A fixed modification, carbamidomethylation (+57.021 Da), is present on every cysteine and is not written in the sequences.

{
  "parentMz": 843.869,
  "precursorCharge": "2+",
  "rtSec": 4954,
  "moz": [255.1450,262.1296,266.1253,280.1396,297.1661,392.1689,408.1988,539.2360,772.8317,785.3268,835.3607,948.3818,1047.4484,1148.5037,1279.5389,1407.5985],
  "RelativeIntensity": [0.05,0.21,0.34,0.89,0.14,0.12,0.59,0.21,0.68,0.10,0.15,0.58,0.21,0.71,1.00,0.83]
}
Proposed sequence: AAHQMTVYTYEGCR - very strong
PTMs: only the fixed ones; Calculated mass: 1685.7290 Da; Bonds covered: 8 of 13; Protein: Glycosyl transferase (PP_1786, Q88LZ0); Residues: 790-803; Precursor neutral mass: 1685.723 Da
Peak annotations:
1279.5389 y10
280.1396 b3
1407.5985 y11
1148.5037 y9
772.8317 y12++
408.1988 b4
948.3818 y7
266.1253 internal HQ
262.1296 b3-H2O
539.2360 b5
1047.4484 y8
835.3607 precursor-NH3++
392.1689 y3
785.3268 y6

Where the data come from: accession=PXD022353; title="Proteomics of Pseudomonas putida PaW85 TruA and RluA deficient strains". Species of origin: Pseudomonas putida KT2440. Cells grown in M9 glucose + casamino acids to mid-log (OD580 ~1.0); whole-cell proteome trypsin digested; label-free LC-MS/MS on Agilent 1200 nanoLC with LTQ Orbitrap XL; MaxQuant/Perseus quantification. Experimental condition: strain: PaW85 (KT2440 isogenic); material: whole cells; genotype: rluA deletion; medium: M9 glucose + casamino acids; time: mid-log phase. The peptides come from proteins digested with trypsin. Acquired on LTQ Orbitrap XL.